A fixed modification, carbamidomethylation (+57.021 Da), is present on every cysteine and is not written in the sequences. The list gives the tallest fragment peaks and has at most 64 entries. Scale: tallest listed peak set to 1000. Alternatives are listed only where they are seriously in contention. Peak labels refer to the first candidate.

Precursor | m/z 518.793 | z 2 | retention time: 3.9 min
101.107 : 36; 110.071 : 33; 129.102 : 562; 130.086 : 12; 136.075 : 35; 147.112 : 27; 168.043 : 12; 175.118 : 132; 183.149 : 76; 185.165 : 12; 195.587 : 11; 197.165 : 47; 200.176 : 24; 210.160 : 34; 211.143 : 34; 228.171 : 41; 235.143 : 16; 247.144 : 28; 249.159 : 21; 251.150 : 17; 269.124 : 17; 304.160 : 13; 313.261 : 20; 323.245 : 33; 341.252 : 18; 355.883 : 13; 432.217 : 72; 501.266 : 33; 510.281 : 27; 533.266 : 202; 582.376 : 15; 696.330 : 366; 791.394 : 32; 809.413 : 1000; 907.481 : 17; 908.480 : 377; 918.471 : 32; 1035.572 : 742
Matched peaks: 175.118 y1 | 304.160 y2 | 432.217 y4 | 533.266 y5 | 696.330 y6 | 809.413 y7 | 908.480 y8 | 228.171 b2 | 341.252 b3 | 210.160 b2-H2O | 211.143 b2-NH3 | 323.245 b3-H2O | 101.107 a1 | 200.176 a2 | 313.261 a3 | 510.281 prec-NH3^2 | 136.075 imm Y
Candidate peptides:
  KVLYTGAER 0.99
Chemical formula: C46H77N13O14 | Monoisotopic mass: 1035.5713 Da | Matched intensity: 58% | Bonds covered: 7 of 8 | Observed mass: 1035.571 Da | Order taken from the database: G6-A7

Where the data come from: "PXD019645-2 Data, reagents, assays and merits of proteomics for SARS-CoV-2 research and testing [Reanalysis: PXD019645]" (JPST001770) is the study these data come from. The proteins had been digested by trypsin. Instrument = Orbitrap Fusion Lumos.